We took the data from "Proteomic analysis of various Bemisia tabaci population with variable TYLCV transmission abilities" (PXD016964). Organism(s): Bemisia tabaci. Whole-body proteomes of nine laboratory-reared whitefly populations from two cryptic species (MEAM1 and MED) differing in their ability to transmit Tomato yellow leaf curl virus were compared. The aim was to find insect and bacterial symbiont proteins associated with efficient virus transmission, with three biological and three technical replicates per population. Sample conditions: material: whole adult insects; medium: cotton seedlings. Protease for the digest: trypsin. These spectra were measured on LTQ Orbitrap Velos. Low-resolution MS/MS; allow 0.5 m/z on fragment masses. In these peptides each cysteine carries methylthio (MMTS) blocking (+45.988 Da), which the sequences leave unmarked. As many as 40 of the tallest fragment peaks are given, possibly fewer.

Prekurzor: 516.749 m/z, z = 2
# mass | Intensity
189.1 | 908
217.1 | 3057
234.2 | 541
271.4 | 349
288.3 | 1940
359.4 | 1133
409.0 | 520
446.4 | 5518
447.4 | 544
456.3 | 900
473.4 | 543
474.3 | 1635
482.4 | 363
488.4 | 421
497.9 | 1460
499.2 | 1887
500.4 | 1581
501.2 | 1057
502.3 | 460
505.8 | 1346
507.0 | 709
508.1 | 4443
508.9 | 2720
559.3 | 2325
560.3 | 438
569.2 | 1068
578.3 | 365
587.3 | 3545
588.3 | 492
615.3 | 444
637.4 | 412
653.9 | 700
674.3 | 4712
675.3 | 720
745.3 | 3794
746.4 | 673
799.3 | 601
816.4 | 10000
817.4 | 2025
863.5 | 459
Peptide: SEAADIPDSK [90%]
Elemental formula: C42H69N11O19; Theoretical neutral mass: 1031.4771 Da; Matched intensity: 74%; Backbone bonds with an ion: 7 of 9; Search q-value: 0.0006; Organism: Bemisia tabaci; Measured neutral mass: 1031.483 Da; Order taken from the database: P7-D8, S9-K10
Ions assigned:
* 816.4 = y8
* 446.4 = y4
* 674.3 = y6
* 508.1 = precursor-H2O^2
* 745.3 = y7
* 587.3 = b6
* 217.1 = b2
* 559.3 = y5
* 817.4 = y8 isotope
* 288.3 = b3
* 474.3 = b5
* 569.2 = b6-H2O
* 189.1 = a2
* 675.3 = y6 isotope
* 746.4 = y7 isotope
* 799.3 = b8
* 447.4 = y4 isotope
* 473.4 = y9^2
* 234.2 = y2
* 588.3 = b6 isotope
* 560.3 = y5 isotope